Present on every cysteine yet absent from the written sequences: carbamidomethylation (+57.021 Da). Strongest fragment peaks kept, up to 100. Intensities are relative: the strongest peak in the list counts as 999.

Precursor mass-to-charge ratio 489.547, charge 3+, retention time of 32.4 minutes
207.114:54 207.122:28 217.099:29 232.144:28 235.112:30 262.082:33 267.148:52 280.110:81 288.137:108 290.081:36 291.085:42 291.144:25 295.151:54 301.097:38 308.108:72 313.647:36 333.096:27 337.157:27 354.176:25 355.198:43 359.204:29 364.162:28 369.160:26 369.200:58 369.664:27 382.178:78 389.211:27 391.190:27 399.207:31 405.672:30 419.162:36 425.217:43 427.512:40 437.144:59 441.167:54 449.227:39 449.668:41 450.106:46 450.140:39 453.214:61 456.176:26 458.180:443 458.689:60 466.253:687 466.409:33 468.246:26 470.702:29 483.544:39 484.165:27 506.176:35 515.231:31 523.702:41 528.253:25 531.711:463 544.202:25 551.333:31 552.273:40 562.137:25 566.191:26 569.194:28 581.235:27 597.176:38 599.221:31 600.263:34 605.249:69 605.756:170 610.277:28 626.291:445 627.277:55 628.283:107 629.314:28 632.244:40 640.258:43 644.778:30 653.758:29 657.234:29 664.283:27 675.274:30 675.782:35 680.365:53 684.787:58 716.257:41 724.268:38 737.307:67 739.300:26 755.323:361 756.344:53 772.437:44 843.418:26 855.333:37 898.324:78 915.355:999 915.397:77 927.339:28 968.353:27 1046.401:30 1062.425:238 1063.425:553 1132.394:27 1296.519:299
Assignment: VASFFCECPHGR
Chance of being right: 0.99
Lower-ranked matches: none found
Bonds covered: 9 of 11
Precursor neutral mass: 1465.619 Da
Fragment ions: 232.14 [y2]; 280.11 [internal-FC-CO]; 290.08 [internal-CE]; 308.11 [internal-FC]; 313.65 [y5^2]; 364.16 [internal-SFF-H2O]; 369.16 [y6-H2O^2]; 369.20 [y3]; 382.18 [internal-SFF]; 449.23 [y4-NH3]; 449.67 [y7-NH3^2]; 453.21 [internal-ASFF]; 458.18 [y7^2]; 466.25 [y4]; 483.54 [prec-H2O^3]; 531.71 [y8^2]; 552.27 [b5]; 597.18 [internal-FCEC]; 605.25 [y9^2]; 626.29 [y5]; 640.26 [y10-NH3^2]; 675.27 [y11-H2O^2]; 675.78 [y11-NH3^2]; 737.31 [y6-H2O]; 755.32 [y6]; 898.32 [y7-NH3]; 915.36 [y7]; 1062.43 [y8]; 1296.52 [y10]

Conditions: The sample: extract: PBS wash with protease inhibitors. Cleavage enzyme: trypsin. Spectra were acquired on timsTOF Pro.